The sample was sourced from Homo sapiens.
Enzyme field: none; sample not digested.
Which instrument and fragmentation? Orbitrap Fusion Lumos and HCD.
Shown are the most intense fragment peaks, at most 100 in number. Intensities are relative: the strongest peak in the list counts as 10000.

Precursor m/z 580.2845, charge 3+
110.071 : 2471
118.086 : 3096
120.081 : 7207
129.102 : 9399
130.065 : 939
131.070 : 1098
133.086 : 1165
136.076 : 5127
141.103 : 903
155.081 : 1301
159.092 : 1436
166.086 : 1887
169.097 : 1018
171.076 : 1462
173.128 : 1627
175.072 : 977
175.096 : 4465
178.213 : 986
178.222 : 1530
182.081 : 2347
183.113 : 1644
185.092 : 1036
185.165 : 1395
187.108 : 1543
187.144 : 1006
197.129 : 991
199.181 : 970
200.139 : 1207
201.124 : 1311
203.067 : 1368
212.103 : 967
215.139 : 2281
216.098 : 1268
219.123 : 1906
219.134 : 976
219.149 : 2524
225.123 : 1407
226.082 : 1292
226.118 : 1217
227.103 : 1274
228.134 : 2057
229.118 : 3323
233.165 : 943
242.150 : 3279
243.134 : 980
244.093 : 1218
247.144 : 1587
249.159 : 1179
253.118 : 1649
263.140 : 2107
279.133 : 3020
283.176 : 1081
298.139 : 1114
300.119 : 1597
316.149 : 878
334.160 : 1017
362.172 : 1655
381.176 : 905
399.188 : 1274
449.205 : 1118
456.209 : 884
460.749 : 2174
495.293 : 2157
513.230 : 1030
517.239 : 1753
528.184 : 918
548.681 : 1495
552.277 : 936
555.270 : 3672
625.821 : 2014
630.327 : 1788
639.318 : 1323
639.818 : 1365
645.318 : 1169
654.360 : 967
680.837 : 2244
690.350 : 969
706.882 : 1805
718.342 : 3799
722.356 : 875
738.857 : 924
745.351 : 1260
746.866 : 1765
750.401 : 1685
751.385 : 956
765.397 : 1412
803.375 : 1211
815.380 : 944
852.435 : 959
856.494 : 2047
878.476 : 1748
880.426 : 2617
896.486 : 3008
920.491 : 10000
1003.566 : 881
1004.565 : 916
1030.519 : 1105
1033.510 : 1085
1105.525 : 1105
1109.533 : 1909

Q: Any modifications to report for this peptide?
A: Nope.

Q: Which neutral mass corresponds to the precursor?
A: It comes to 1737.832 Da, via (m/z − 1.00728) × 3.

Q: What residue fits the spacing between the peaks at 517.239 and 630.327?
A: gap=113.088; residue=leucine or isoleucine (L/I); residue mass=113.084

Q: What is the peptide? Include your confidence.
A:
  SDKWIDIHNPATNEV: 0.99

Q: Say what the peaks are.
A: 118.086 = y1, 203.067 = b2, 166.086 = b3++, 517.239 = b4, 630.327 = b5, 745.351 = b6, 1109.533 = b9, 555.270 = b9++, 639.318 = b11++, 746.866 = b13++, 229.118 = y2-H2O, 680.837 = b12-H2O++, 175.072 = a2, 110.071 = immonium H, 159.092 = immonium W, 639.818 = b11++ 13C

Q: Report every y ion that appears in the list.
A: y1.

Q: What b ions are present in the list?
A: b2, b3, b4, b5, b6, b9, b11 and b13.

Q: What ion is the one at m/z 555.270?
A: The ion observed at m/z 555.270 is b9++. It represents the first 9 residues (SDKWIDIHN), charge 2+.

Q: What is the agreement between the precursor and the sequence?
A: That is an error of -0.3 ppm, since the calculated m/z is 580.2847.